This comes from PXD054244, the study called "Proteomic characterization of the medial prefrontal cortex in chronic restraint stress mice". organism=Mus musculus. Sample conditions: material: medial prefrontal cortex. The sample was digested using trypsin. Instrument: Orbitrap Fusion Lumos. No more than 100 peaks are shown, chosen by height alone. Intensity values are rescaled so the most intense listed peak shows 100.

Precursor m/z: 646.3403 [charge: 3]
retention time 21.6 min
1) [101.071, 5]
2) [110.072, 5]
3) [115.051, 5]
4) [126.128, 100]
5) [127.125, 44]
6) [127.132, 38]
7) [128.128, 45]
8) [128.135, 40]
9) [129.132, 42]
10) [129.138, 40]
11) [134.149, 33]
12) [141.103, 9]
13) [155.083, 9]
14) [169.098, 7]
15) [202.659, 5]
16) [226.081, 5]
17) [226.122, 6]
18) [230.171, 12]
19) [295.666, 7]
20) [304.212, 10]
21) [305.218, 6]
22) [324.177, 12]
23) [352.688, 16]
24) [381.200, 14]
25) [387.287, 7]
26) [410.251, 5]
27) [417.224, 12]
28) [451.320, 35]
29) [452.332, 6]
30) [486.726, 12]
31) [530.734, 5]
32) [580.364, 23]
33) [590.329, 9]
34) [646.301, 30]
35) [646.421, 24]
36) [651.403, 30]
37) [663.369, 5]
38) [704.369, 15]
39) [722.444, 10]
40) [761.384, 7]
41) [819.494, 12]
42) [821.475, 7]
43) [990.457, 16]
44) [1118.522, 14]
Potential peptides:
#1 (+304.21)-GGGGGGGGGGDAGPAAEK(+304.21) (very strong)
Elemental formula: C67[13C]14H131N21[15N]4O29
Monoisotopic mass: 1935.9896 Da
Share of listed intensity explained: 75%
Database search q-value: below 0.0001
Precursor neutral mass: 1935.999 Da
Stretches of unproven order: G1-G5, G9-D11, A12-G13
Fragment annotation: [(115.051, "int GG"), (126.128, "tag reporter"), (127.125, "tag reporter"), (127.132, "tag reporter"), (128.128, "tag reporter"), (128.135, "tag reporter"), (129.132, "tag reporter"), (129.138, "tag reporter"), (134.149, "tag reporter"), (141.103, "int PA-CO"), (155.083, "int GP"), (169.098, "int PA"), (226.122, "int AGP"), (305.218, "intact tag"), (410.251, "y5++"), (451.320, "y1"), (580.364, "y2"), (590.329, "b5"), (651.403, "y3"), (704.369, "b7"), (722.444, "y4"), (761.384, "b8"), (819.494, "y5"), (990.457, "b11"), (1118.522, "b13")]